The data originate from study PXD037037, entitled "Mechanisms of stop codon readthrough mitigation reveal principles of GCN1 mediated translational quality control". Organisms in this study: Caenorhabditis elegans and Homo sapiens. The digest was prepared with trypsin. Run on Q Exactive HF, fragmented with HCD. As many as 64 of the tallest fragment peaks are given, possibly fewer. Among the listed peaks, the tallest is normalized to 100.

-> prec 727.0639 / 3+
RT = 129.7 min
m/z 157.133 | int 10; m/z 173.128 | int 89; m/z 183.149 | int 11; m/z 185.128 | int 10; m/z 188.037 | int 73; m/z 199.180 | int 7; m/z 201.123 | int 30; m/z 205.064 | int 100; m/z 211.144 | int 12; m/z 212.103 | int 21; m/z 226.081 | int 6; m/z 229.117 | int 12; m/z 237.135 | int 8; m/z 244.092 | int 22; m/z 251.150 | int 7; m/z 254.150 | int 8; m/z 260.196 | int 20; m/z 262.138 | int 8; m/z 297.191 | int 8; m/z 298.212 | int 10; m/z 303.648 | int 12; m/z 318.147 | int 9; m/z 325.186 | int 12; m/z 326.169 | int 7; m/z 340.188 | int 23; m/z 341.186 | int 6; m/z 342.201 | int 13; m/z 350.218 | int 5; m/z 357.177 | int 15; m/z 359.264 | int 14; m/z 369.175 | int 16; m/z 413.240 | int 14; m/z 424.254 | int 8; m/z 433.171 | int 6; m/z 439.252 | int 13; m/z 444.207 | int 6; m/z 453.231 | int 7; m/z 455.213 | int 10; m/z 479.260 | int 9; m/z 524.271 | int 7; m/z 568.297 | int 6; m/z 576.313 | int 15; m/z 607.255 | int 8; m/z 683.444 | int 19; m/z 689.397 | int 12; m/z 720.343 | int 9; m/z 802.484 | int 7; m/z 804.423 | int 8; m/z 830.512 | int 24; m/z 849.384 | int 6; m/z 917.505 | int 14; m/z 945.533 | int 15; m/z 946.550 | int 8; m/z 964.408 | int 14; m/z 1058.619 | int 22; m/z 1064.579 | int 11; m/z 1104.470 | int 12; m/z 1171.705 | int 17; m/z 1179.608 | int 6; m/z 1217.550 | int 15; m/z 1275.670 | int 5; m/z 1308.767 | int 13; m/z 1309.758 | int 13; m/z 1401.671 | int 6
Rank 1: GM[Oxidation]LDPLEVHLLDFPNIVIK, almost certain
Modifications: oxidation on M2; Elemental formula: C101H163N23O28S; Mass error: -2.7 ppm; Share of listed intensity explained: 42%; Protein: Pre-mRNA-processing-splicing factor 8 (PRPF8, Q6P2Q9); Protein positions: 1867-1885; Protein's organism: Homo sapiens; Precursor neutral mass: 2178.170 Da; Order not fixed by the main ion series: G1-M2, P5-V8, P14-I16, I18-K19
Identified fragments: 205.064 -> b2, 830.512 -> y7, 340.188 -> int(PLE), 1058.619 -> y9, 260.196 -> y2, 683.444 -> y6, 1171.705 -> y10, 369.175 -> b4-CH4SO, 576.313 -> int(PLEVH), 945.533 -> y8, 359.264 -> y3, 342.201 -> int(LEV), 439.252 -> int(LDPL), 1308.767 -> y11, 325.186 -> int(PNI), 689.397 -> int(PLEVHL), 455.213 -> int(DPLE), 479.260 -> int(LEVH), 318.147 -> b3, 254.150 -> b3-CH4SO, 424.254 -> int(PNIV), 326.169 -> int(LDP), 433.171 -> b4, 350.218 -> int(VHL)